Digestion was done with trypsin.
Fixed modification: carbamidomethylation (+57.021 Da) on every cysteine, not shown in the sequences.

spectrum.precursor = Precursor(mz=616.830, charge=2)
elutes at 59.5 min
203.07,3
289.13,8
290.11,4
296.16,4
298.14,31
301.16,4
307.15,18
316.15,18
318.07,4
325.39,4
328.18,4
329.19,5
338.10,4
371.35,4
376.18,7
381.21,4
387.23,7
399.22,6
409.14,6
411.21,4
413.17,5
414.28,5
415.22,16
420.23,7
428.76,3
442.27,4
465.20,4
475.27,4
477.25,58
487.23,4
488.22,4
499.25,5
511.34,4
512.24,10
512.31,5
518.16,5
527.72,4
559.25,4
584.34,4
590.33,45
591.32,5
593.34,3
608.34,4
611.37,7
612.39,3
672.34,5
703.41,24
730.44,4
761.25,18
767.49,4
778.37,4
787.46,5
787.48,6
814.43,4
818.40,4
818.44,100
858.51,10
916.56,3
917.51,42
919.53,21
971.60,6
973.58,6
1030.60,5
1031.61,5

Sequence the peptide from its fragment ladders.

With m/z 616.830 and charge 2+, the precursor has a neutral mass of 1231.645 Da.

y-ion ladder, read starting at the C-terminus, from H2O plus a proton (19.018):
y2 307.15: +288.13 = possibly C(+57.02) + K (order not shown)
y3 420.23: +113.08 = L/I
y4 477.25: +57.02 = G
y5 590.33: +113.08 = L/I
y6 703.41: +113.08 = L/I
y7 818.44: +115.03 = D
y8 917.51: +99.07 = V
y9 1030.60: +113.09 = L/I
Subtract the last y ion from the whole peptide (MH+): 202.05 = possibly D + S (order not shown)

Here is the b series, read from the N-terminus and starting from a proton (1.007):
b2 203.07: +202.06 = possibly A + M, or D + S (order not shown)
b3 316.15: +113.08 = L/I
b4 415.22: +99.07 = V

So far the sequence reads <gap 202.06>LVDLLGL<gap 288.13>, with masses in place of the unread parts. L stands for leucine or isoleucine, which have the same mass.

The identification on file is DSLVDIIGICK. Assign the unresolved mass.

The gap of 202.06 is DS, calculated 202.059.
The gap of 288.13 is C[+57.0215]K, calculated 288.126.
Its calculated mass is 1231.648 Da, and the precursor gives 1231.645.

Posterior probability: 0.99
Fragment matches:
| m/z | ion |
|---|---|
| 203.07 | b2 |
| 290.11 | y2-NH3 |
| 298.14 | b3-H2O |
| 307.15 | y2 |
| 316.15 | b3 |
| 328.18 | internal LVD |
| 399.22 | internal DIIG |
| 415.22 | b4 |
| 420.23 | y3 |
| 477.25 | y4 |
| 512.24 | b5-H2O |
| 590.33 | y5 |
| 703.41 | y6 |
| 818.44 | y7 |
| 917.51 | y8 |
| 1030.60 | y9 |